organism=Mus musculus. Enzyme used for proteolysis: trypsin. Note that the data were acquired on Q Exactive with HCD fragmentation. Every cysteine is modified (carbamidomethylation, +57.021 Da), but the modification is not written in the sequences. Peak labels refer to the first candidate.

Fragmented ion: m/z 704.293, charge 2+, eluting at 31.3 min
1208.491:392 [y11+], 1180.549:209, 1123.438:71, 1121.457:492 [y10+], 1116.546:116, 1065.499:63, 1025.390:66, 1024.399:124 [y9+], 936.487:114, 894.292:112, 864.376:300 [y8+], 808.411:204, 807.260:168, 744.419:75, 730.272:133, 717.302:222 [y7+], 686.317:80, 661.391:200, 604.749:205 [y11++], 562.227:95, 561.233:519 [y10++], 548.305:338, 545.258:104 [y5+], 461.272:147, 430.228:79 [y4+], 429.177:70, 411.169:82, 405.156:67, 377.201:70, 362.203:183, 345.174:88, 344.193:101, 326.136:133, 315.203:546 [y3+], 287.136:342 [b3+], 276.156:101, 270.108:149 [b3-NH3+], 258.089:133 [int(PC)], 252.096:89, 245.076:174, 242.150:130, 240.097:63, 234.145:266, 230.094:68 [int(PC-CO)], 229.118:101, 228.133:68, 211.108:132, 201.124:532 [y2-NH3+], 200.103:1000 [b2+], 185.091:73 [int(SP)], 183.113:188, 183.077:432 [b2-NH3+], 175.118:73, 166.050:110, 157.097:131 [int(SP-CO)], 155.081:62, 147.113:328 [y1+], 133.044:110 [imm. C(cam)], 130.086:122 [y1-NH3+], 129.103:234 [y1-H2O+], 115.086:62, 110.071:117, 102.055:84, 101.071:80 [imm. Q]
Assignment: AQSPCFGDDDPAK, 0.90
PTMs: only the fixed ones | Theoretical neutral mass: 1406.5772 Da | Intensity explained: 58% | Cleavages seen: 9 of 12 | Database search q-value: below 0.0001 | Organism: Mus musculus | Neutral mass: 1406.571 Da
Likely interfering peptide: EVDEQM(ox)LSVQSK, 2+, precursor 704.84. Ions: b2+ 229.118, y2+ 234.145, y3+ 362.203, y4+ 461.272, y5+ 548.305, y6+ 661.391, y8+ 936.487, y10+ 1180.549